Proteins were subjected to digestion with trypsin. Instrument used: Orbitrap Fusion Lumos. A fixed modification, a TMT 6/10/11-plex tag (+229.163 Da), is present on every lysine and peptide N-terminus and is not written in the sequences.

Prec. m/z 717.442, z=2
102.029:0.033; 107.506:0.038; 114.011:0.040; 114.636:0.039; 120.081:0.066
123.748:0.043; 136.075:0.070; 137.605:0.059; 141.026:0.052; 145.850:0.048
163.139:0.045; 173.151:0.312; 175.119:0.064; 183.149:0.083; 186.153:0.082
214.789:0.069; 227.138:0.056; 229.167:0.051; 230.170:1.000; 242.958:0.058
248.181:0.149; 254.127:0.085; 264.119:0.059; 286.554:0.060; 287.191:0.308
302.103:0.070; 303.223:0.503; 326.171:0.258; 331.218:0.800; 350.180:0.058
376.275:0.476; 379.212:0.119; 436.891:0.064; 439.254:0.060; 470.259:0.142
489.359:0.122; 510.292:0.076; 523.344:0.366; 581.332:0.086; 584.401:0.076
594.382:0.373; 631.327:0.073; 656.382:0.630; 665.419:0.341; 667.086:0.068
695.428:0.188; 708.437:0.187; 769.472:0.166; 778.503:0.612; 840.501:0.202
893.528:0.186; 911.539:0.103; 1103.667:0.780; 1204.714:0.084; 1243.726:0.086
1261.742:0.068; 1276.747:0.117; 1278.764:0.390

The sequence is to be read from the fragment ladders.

Given a precursor m/z of 717.442 and a charge of 2+, the neutral mass equals 1432.869 Da.

Starting from water plus a proton (19.018), the y series reads from the C-terminus:
y1 376.275: +357.257 = K(+229.16)
y2 523.344: +147.069 = F
y3 594.382: +71.038 = A
y4 665.419: +71.037 = A
y5 778.503: +113.084 = L/I
y6 893.528: +115.025 = D
y8 1103.667: +210.139 = a gap that fits L/I + P (order open)
Last y ion to MH+: 330.21 = T with the terminal +229.16

The b ions, taken from the N-terminus, build up from a proton (1.007):
b1 331.218: +330.211 = T with the terminal +229.16
b(n) 656.382: +325.164 = a stretch that the mass alone does not identify
b(n) 769.472: +113.090 = L/I
b(n) 840.501: +71.029 = A
b(n) 911.539: +71.038 = A
Remaining mass between the last b ion and MH+ - H2O: 504.33 = a gap that fits F + K(+229.16) (order open)

Result: T{210.139}DLAAFK, incomplete where a mass is shown. I and L are not distinguished.

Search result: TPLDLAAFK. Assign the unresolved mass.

210.139 Da is PL, whose residues add up to 210.137.
Calculated mass 1432.870 Da; observed 1432.869 Da.

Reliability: 0.99
Marked peaks:
376.275 y1
523.344 y2
594.382 y3
665.419 y4
778.503 y5
893.528 y6
1103.667 y8
331.218 b1
656.382 b4
769.472 b5
840.501 b6
911.539 b7
303.223 a1
708.437 precursor-H2O 2+
326.171 internal PLD
439.254 internal PLDL
510.292 internal PLDLA
581.332 internal PLDLAA
120.081 immonium F
230.170 tag ion